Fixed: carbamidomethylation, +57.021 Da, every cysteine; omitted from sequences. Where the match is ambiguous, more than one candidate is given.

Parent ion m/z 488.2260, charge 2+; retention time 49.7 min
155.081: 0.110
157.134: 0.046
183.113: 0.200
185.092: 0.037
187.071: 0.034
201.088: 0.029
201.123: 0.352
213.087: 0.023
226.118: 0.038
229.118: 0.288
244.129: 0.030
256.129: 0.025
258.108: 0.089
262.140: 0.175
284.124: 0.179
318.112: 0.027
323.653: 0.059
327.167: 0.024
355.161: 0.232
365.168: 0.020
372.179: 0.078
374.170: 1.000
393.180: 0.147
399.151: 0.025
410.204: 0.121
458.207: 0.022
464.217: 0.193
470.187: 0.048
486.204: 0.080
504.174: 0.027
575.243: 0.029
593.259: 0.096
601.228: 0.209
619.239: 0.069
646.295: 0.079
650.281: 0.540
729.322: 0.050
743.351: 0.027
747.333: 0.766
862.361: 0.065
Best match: IDPGEAMDK
Posterior probability: 0.99
Competing matches: none in contention
Elemental formula: C40H66N10O16S
Bond coverage: 7 of 8
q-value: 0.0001
Residues whose order the peaks leave open: D8-K9
Interpreted peaks:
- 262.140: y2 +DK
- 393.180: y3 +M
- 464.217: y4 +A
- 593.259: y5 +E
- 650.281: y6 +G
- 747.333: y7 +P
- 374.170: y7²⁺
- 862.361: y8 +D
- 229.118: b2 +ID
- 244.129: y2-H2O
- 575.243: y5-H2O
- 729.322: y7-H2O
- 365.168: y7-H2O²⁺
- 201.123: a2
- 155.081: PG internal
- 185.092: DP-CO internal
- 187.071: GE internal
- 201.088: EA internal
- 213.087: DP internal
- 258.108: GEA internal
- 284.124: PGE internal
- 318.112: AMD internal
- 355.161: PGEA internal
- 399.151: DPGE internal
- 486.204: PGEAM internal
- 601.228: PGEAMD internal

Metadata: Species in the dataset: Alteromonas macleodii and Ruegeria pomeroyi DSS-3. Experimental condition: strain: DSS-3; material: cells; medium: acetate. Proteins were digested with trypsin. Tandem mass spectra were obtained on Orbitrap Fusion.